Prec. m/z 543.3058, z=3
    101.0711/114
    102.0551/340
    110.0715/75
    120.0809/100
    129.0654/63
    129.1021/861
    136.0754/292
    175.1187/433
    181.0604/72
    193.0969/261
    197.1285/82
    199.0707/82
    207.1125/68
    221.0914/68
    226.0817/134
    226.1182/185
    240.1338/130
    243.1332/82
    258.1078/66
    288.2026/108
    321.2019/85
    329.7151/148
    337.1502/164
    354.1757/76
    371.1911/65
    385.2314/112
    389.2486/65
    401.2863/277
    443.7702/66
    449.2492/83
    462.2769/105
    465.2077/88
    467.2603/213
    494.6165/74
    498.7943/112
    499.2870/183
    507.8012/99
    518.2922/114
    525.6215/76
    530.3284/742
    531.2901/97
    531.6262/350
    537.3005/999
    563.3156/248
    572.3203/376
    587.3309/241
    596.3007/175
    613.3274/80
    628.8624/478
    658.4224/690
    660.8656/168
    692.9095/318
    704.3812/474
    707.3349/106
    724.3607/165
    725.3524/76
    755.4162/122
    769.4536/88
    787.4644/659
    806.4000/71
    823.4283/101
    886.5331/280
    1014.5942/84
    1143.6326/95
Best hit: GADKIEGAIDIREIK
Confidence: confident
Modified residues: none | Chemical formula: C70H122N20O24 | Precursor error: +0.9 ppm | Explained intensity: 51% | Backbone bonds with an ion: 7 of 14 | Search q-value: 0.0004
Peak labels:
    101.0711/114 a2
    102.0551/340 Imm-E
    110.0715/75 none
    120.0809/100 none
    129.0654/63 b2
    129.1021/861 y1-H2O
    136.0754/292 none
    175.1187/433 none
    181.0604/72 none
    193.0969/261 none
    197.1285/82 none
    199.0707/82 none
    207.1125/68 none
    221.0914/68 none
    226.0817/134 b3-H2O
    226.1182/185 none
    240.1338/130 none
    243.1332/82 int. IE
    258.1078/66 int. EGA
    288.2026/108 none
    321.2019/85 y5-NH3++
    329.7151/148 y5++
    337.1502/164 none
    354.1757/76 b4-H2O
    371.1911/65 int. IEGA
    385.2314/112 none
    389.2486/65 none
    401.2863/277 none
    443.7702/66 y7++
    449.2492/83 none
    462.2769/105 y12+++
    465.2077/88 none
    467.2603/213 b5-H2O
    494.6165/74 none
    498.7943/112 y9-H2O++
    499.2870/183 y9-NH3++
    507.8012/99 y9++
    518.2922/114 none
    525.6215/76 none
    530.3284/742 none
    531.2901/97 none
    531.6262/350 none
    537.3005/999 precursor-H2O+++
    563.3156/248 y10-H2O++
    572.3203/376 y10++
    587.3309/241 none
    596.3007/175 b6-H2O
    613.3274/80 none
    628.8624/478 y11++
    658.4224/690 y5
    660.8656/168 none
    692.9095/318 y12++
    704.3812/474 none
    707.3349/106 none
    724.3607/165 b8-H2O
    725.3524/76 none
    755.4162/122 none
    769.4536/88 none
    787.4644/659 none
    806.4000/71 none
    823.4283/101 none
    886.5331/280 y7
    1014.5942/84 y9
    1143.6326/95 y10

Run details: The sample material stems from Homo sapiens. Sample conditions: material: right atrium biopsy; clinical group: mitral valve regurgitation; fraction: 4. The digestion used trypsin. Spectra were recorded on Q Exactive using HCD fragmentation.